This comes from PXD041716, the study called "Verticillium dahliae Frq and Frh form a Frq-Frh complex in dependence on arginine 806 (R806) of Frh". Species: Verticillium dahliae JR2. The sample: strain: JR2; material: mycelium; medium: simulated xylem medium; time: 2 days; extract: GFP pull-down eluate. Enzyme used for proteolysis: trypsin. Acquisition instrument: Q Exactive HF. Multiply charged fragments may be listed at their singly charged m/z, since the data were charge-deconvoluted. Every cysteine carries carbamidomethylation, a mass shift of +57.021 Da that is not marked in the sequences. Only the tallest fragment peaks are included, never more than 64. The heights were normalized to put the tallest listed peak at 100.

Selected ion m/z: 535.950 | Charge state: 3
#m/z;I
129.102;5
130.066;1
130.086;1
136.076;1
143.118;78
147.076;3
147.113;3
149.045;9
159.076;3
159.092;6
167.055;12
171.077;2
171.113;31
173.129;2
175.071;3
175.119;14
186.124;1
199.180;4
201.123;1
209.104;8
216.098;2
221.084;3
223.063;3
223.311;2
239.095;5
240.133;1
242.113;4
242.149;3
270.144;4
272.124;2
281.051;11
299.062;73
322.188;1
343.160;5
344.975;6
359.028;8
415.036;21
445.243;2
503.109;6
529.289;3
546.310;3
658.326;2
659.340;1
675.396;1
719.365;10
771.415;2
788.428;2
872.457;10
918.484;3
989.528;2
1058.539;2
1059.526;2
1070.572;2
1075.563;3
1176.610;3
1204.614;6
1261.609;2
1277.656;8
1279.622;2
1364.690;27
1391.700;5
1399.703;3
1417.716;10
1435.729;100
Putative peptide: GLVGAMEITEGLLM[Oxidation]R (fairly high, 85%); or other (very low, 15%)
Modifications: oxidation on M14
Bonds covered: 8 of 14
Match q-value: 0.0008
Precursor neutral mass: 1604.828 Da
Stretches of unproven order: G1-L2, V3-G4, A5-M6, E10-G11, L12-M14
Peak labels: {"y1": 175.119, "y11": 1279.622, "y13": 1435.729, "b2": 171.113, "b6": 529.289, "b7": 658.326, "b8": 771.415, "b9": 872.457, "b11": 1058.539, "y13-H2O": 1417.716, "a2": 143.118}